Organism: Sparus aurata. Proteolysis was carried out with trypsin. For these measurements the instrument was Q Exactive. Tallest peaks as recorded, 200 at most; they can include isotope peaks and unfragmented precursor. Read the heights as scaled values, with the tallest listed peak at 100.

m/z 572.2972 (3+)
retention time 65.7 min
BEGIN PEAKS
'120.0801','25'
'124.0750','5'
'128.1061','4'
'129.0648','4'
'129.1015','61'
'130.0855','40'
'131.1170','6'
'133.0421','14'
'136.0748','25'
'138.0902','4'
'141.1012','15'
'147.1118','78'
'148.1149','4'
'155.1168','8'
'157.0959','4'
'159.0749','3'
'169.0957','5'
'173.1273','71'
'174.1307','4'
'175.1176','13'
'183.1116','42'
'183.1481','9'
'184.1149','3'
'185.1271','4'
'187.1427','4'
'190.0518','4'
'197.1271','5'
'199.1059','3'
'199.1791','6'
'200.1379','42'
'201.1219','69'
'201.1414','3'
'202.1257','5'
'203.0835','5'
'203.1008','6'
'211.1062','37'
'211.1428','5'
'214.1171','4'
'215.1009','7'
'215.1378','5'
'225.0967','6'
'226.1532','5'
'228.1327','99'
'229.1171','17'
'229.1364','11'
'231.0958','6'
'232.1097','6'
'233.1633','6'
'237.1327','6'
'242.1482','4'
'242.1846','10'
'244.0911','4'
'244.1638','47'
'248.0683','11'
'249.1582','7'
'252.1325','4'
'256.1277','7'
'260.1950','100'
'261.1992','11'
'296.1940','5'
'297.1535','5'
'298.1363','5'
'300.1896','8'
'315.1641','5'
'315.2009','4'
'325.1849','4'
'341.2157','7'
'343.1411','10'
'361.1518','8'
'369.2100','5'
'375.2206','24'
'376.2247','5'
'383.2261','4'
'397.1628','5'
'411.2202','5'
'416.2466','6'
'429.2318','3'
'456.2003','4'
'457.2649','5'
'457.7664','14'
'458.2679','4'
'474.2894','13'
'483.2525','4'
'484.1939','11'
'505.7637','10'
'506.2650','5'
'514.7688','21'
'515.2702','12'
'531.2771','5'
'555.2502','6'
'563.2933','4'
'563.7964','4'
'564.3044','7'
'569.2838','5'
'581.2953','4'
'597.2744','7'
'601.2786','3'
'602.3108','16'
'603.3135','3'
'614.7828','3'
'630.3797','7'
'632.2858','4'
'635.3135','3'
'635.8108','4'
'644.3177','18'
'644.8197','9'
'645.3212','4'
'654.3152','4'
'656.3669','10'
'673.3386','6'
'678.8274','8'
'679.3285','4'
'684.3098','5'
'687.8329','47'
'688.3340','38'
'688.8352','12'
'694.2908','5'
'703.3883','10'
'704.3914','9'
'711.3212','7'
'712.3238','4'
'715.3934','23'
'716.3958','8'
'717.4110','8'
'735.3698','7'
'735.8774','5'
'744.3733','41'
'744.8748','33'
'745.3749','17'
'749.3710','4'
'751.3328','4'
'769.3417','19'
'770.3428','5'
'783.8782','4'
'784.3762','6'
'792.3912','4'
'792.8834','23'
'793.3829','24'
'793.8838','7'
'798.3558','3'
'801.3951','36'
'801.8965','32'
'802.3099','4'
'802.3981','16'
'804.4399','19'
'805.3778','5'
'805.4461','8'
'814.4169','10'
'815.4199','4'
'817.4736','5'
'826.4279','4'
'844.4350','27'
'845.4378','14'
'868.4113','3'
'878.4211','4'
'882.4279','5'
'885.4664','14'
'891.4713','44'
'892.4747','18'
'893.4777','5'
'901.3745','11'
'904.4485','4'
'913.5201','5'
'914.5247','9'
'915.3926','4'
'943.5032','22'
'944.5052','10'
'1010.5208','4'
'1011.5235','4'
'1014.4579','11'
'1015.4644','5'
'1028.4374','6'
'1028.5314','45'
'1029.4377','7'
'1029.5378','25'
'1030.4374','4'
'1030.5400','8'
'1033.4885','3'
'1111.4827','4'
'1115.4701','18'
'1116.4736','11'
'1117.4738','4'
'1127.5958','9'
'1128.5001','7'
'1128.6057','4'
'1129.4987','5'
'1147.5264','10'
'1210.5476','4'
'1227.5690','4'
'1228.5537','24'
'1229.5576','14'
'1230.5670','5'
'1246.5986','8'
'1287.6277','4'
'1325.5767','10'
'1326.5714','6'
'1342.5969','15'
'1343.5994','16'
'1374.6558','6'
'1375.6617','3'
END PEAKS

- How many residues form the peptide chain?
  16 amino acid residues.

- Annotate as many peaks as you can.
    129.1015 y1-H2O
  130.0855 y1-NH3
  133.0421 C(cam) immonium
  147.1118 y1
  148.1149 y1 13C
  157.0959 internal-GV
  173.1273 internal-LS-CO
  174.1307 internal-LS-CO 13C
  183.1116 internal-LS-H2O
  184.1149 internal-LS-H2O 13C
  200.1379 a2
  201.1219 internal-LS
  201.1414 a2 13C
  202.1257 internal-LS 13C
  211.1062 b2-NH3
  215.1009 internal-VD
  225.0967 internal-HS
  228.1327 b2
  229.1171 internal-DI
  229.1364 b2 13C
  237.1327 internal-VH
  242.1846 y2-H2O
  248.0683 internal-SC[+57.0215]
  260.1950 y2
  261.1992 y2 13C
  297.1535 internal-NLS-H2O
  315.1641 internal-NLS
  341.2157 b3
  343.1411 internal-LSC[+57.0215]-H2O
  361.1518 internal-LSC[+57.0215]
  375.2206 y3
  376.2247 y3 13C
  397.1628 internal-C[+57.0215]VH
  411.2202 b4-NH3
  457.2649 y4-NH3
  474.2894 y4
  484.1939 internal-SC[+57.0215]VH
  505.7637 y10-H2O++
  506.2650 y10-H2O++ 13C
  514.7688 y10++
  515.2702 y10++ 13C
  564.3044 y11++
  630.3797 y6
  635.3135 y12-H2O++
  635.8108 y12-H2O++ 13C
  644.3177 y12++
  644.8197 y12++ 13C
  645.3212 y12++ 13C2
  678.8274 y13-H2O++
  679.3285 y13-H2O++ 13C
  687.8329 y13++
  688.3340 y13++ 13C
  688.8352 y13++ 13C2
  717.4110 y7
  735.3698 y14-H2O++
  735.8774 y14-H2O++ 13C
  744.3733 y14++
  744.8748 y14++ 13C
  745.3749 y14++ 13C2
  792.3912 y15-H2O++
  792.8834 y15-NH3++
  793.3829 y15-NH3++ 13C
  793.8838 y15-NH3++ 13C2
  801.3951 y15++
  801.8965 y15++ 13C
  802.3981 y15++ 13C2
  804.4399 y8
  805.4461 y8 13C
  891.4713 y9
  892.4747 y9 13C
  893.4777 y9 13C2
  1010.5208 y10-H2O
  1011.5235 y10-H2O 13C
  1028.5314 y10
  1029.5378 y10 13C
  1030.5400 y10 13C2
  1127.5958 y11
  1128.6057 y11 13C
  1287.6277 y12
  1374.6558 y13
  1375.6617 y13 13C

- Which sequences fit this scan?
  {"INLSC[+57.0215]VHSSSGVVDIK": 0.99}

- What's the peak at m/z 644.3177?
  That's y12++ at m/z 644.3177, in other words the last 12 residues (CVHSSSGVVDIK), charge 2+.

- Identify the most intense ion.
  The signal at m/z 260.1950 corresponds to y2, namely the last 2 residues (IK), charge 1+.